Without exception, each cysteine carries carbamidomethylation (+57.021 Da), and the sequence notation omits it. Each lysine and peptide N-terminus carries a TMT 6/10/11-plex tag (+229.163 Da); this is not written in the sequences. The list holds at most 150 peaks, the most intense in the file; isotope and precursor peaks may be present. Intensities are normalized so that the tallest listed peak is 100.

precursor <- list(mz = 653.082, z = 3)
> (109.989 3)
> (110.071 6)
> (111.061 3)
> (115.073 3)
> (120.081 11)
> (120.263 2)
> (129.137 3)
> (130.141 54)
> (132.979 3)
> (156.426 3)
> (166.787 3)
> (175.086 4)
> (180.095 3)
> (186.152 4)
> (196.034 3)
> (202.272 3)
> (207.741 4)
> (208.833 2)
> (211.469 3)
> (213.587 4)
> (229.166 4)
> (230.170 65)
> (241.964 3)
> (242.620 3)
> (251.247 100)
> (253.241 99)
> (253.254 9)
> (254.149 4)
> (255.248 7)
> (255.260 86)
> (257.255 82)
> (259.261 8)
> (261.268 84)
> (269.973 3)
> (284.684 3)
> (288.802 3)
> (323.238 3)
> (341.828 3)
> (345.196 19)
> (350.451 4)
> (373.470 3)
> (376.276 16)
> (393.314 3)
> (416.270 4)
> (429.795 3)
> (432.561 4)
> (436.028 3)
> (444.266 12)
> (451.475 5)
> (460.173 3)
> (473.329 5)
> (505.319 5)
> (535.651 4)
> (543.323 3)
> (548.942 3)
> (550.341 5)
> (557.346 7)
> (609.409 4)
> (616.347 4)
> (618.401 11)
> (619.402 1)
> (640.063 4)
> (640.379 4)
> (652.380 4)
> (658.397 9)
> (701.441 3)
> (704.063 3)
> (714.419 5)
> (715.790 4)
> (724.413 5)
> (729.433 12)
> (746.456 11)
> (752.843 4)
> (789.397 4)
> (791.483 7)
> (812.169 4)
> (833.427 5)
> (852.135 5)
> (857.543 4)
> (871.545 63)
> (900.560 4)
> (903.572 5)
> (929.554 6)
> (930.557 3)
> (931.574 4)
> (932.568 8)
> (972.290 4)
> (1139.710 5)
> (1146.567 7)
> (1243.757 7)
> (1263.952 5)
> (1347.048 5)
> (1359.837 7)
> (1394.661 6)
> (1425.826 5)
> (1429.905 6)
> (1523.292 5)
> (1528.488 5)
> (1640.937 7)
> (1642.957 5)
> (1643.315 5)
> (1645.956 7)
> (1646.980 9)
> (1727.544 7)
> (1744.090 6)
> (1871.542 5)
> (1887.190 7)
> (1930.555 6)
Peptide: DVITAKPGVIEK
Conf.: almost certain, 99%
Modifications: only the fixed ones | Chemical formula: C81[13C]12H160N17[15N]3O24 | Monoisotopic mass: 1956.2228 Da | Intensity explained: 26% | Cleavages seen: 9 of 11 | Species: Mytilus galloprovincialis | Residues whose order the peaks leave open: P7-V9
Peak annotations: 129.137 is reporter ion; 130.141 is reporter ion; 230.170 is whole tag; 345.196 is b1; 376.276 is y1; 416.270 is a2; 444.266 is b2; 505.319 is y2; 557.346 is b3; 618.401 is y3; 619.402 is y3 M+1; 658.397 is b4; 701.441 is a5; 729.433 is b5; 791.483 is b11++; 871.545 is y6

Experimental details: The origin of the sample is Mytilus galloprovincialis. Recorded for this sample: run type: fraction series; material: gills; mixed conditions: control, solvent control (acetone) and TDCPP 10 µg/L at 7 and 28 days; extract: high pH reversed-phase peptide fraction; fraction: fraction 6. Peptides were produced with trypsin as the protease. Mass spectrometer: LTQ Orbitrap Elite.